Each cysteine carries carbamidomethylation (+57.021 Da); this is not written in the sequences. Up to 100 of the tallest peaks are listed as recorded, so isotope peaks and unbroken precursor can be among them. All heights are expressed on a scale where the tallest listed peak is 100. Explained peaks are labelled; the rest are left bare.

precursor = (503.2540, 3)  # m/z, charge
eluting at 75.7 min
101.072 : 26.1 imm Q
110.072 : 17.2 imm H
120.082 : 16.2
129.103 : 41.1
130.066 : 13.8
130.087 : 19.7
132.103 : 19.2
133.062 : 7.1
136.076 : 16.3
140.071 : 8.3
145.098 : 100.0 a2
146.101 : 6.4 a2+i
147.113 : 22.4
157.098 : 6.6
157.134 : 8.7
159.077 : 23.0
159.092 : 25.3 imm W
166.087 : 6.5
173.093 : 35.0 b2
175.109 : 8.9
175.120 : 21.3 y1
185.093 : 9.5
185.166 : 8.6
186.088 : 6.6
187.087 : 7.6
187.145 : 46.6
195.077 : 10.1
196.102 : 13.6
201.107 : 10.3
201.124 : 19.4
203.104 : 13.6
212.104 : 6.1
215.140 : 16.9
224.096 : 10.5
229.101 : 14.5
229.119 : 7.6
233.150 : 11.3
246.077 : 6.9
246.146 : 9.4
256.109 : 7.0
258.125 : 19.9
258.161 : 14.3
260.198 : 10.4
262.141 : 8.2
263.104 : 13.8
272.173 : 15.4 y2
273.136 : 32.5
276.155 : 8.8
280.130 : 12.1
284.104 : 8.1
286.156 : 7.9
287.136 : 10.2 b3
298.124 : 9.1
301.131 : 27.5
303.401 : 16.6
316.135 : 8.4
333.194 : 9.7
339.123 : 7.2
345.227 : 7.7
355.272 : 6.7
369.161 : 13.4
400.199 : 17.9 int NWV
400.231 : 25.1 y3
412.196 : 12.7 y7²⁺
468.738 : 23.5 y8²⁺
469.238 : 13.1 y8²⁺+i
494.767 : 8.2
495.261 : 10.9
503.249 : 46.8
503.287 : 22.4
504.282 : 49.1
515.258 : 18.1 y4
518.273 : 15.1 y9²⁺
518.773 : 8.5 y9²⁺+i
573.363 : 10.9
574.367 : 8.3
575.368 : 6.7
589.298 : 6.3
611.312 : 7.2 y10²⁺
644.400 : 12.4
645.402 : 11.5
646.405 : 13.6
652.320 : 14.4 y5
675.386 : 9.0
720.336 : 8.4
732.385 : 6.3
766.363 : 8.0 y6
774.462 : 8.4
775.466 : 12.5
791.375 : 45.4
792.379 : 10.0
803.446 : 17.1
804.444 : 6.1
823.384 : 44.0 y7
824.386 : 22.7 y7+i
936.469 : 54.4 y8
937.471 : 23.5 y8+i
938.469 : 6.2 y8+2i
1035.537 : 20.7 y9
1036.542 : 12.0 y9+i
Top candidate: TANWVLGNHDQPR (0.99)
Elemental formula: C65H98N22O20; Calculated mass: 1506.7328 Da; Precursor mass error: +4.9 ppm; Bond coverage: 11 of 12; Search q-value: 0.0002; From protein: alpha-glucosidase (Mal-A5, Q5U124); Protein's organism: Drosophila melanogaster; Order taken from the database: T1-A2

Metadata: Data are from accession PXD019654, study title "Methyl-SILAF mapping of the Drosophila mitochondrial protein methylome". The specimen is from Drosophila melanogaster. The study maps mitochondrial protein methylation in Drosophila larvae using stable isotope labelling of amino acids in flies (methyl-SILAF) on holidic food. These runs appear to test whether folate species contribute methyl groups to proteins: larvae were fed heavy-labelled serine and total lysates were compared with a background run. Proteins were cut into peptides with trypsin. Peptide fragmentation: HCD.